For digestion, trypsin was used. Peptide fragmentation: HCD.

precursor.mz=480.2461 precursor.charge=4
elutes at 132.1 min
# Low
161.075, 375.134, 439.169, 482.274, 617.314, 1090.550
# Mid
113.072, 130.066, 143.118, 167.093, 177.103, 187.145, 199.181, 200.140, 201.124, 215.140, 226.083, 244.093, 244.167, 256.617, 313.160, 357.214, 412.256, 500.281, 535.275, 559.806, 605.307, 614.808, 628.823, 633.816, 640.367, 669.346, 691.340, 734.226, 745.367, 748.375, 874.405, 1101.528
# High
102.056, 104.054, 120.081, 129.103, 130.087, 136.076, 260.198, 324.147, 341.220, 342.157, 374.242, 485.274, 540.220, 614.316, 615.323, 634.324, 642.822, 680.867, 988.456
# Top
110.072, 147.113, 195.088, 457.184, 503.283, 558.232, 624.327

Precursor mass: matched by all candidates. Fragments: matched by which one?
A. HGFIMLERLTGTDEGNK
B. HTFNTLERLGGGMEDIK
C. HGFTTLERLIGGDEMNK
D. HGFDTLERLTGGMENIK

D
Matched b and y ions: 4 for A, 2 for B, 3 for C and 17 for D.

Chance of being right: 0.99
Peak labels:
y11²⁺: 624.327
Imm-H: 110.072
y1: 147.113
b4: 457.184
b2: 195.088
b5: 558.232
y4: 503.283
b5-H2O: 540.220
y1-H2O: 129.103
y1-NH3: 130.087
b3: 342.157
y12²⁺: 680.867
b12²⁺: 642.822
Imm-F: 120.081
y4-H2O: 485.274
Imm-M: 104.054
y5: 634.324
y11-H2O²⁺: 615.323
b3-H2O: 324.147
y2: 260.198
y3: 374.242
Imm-E: 102.056
b11²⁺: 614.316
y10²⁺: 559.806
y7: 748.375
internal-EN: 244.093
b12-H2O²⁺: 633.816
b9²⁺: 535.275
b11-H2O²⁺: 605.307
y3-NH3: 357.214
internal-TL-CO: 187.145
y6: 691.340
internal-TL: 215.140
internal-EN-H2O: 226.083
a2: 167.093
internal-TLER: 500.281
internal-MEN: 375.134
b4-H2O: 439.169